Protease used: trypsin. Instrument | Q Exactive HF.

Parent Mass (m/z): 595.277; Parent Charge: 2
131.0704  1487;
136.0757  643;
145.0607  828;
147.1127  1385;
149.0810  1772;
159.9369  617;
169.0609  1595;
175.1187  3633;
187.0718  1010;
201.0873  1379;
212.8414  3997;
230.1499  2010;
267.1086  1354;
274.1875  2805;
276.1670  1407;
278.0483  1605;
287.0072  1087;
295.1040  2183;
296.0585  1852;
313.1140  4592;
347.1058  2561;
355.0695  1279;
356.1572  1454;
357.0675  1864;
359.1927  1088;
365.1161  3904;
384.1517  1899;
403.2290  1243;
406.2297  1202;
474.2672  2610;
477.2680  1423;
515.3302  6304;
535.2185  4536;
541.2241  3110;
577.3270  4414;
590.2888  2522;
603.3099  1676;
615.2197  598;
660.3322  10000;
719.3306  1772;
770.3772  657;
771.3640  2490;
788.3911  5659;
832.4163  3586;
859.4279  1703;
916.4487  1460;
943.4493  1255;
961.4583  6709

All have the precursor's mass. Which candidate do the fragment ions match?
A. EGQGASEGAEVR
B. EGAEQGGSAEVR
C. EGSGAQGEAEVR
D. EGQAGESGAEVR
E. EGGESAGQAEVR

Candidate C: EGSGAQGEAEVR. Matches among the b and y ions: 6 for A, 5 for B, 10 for C, 5 for D and 5 for E.

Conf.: 99%
What each peak is:
mz,ion
175.1187,y1 +R
274.1875,y2 +V
403.2290,y3 +E
474.2672,y4 +A
603.3099,y5 +E
660.3322,y6 +G
788.3911,y7 +Q
859.4279,y8 +A
916.4487,y9 +G
187.0718,b2 +EG
770.3772,y7-H2O
771.3640,y7-NH3
169.0609,b2-H2O
313.1140,b4-H2O
384.1517,b5-H2O